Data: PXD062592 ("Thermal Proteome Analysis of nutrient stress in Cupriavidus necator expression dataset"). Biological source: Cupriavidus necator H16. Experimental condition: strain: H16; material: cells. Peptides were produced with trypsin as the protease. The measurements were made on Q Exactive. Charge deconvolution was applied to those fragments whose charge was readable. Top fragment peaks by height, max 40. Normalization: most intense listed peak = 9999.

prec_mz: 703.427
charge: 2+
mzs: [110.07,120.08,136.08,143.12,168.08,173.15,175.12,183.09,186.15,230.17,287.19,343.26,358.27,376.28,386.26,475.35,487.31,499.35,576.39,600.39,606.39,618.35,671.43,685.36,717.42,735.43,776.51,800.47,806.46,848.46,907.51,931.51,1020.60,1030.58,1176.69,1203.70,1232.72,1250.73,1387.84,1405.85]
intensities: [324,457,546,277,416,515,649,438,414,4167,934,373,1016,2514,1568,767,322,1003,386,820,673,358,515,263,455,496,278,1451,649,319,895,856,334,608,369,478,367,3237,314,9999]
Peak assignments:
376.28 y1
475.35 y2
606.39 y3
735.43 y4
806.46 y5
907.51 y6
1020.60 y7
287.19 b1
386.26 b2
499.35 b3
600.39 b4
671.43 b5
800.47 b6
931.51 b7
1030.58 b8
717.42 y4-H2O
358.27 a2
1405.85 precursor
230.17 intact tag
Assignment: (+229.16)-GVLTAEMVK(+229.16)
Reliability: secure, 99%
Close rivals: n/a
Theoretical neutral mass: 1404.8416 Da
Backbone bonds with an ion: 8 of 8
Source protein: Malic enzyme (NADP) (maeB, Q0KCX7)
Protein positions: 282-290
Protein's organism: Cupriavidus necator
Neutral mass: 1404.839 Da
Peptide ends: one end was not made by the enzyme
Order taken from the database: none